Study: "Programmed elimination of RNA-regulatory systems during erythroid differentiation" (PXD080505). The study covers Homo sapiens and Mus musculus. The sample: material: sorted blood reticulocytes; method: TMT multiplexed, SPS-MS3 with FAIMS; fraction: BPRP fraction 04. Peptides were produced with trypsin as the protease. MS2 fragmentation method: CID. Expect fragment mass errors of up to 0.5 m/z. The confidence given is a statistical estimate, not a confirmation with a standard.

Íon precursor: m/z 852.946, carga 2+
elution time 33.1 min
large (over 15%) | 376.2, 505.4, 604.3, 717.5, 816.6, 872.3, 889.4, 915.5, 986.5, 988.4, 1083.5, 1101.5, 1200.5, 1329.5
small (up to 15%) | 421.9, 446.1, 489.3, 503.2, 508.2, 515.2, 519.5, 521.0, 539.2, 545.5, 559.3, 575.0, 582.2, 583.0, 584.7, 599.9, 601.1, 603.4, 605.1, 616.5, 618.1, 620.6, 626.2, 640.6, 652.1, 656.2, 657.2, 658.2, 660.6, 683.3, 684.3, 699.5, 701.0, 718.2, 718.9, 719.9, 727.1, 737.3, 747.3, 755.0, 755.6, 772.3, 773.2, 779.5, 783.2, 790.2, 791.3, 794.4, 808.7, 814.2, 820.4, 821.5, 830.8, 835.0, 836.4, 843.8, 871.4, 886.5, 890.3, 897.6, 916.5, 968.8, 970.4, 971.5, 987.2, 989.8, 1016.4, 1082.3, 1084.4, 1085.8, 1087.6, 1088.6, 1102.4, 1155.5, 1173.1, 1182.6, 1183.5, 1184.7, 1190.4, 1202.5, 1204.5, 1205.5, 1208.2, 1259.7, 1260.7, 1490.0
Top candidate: TNDDGDTAVVIVEK[+229.1629] 99%
Modifications: a TMT 6/10/11-plex tag on K14
Molecular formula: C69[13C]4H122N17[15N]O28
Monoisotopic mass: 1703.8780 Da
Matched intensity: 75%
Peak assignments: 376.2 -> y1, 505.4 -> y2, 601.1 -> b6-NH3, 604.3 -> y3, 605.1 -> y3 M+1, 618.1 -> b6, 717.5 -> y4, 772.3 -> b8-H2O, 773.2 -> b8-NH3, 790.2 -> b8, 791.3 -> b8 M+1, 816.6 -> y5, 871.4 -> b9-H2O, 872.3 -> b9-NH3, 889.4 -> b9, 890.3 -> b9 M+1, 897.6 -> y6-H2O, 915.5 -> y6, 916.5 -> y6 M+1, 970.4 -> b10-H2O, 971.5 -> b10-H2O M+1, 986.5 -> y7, 988.4 -> b10, 1083.5 -> b11-H2O, 1087.6 -> y8, 1088.6 -> y8 M+1, 1101.5 -> b11, 1102.4 -> b11 M+1, 1182.6 -> b12-H2O, 1200.5 -> b12, 1202.5 -> y9, 1259.7 -> y10, 1260.7 -> y10 M+1, 1329.5 -> b13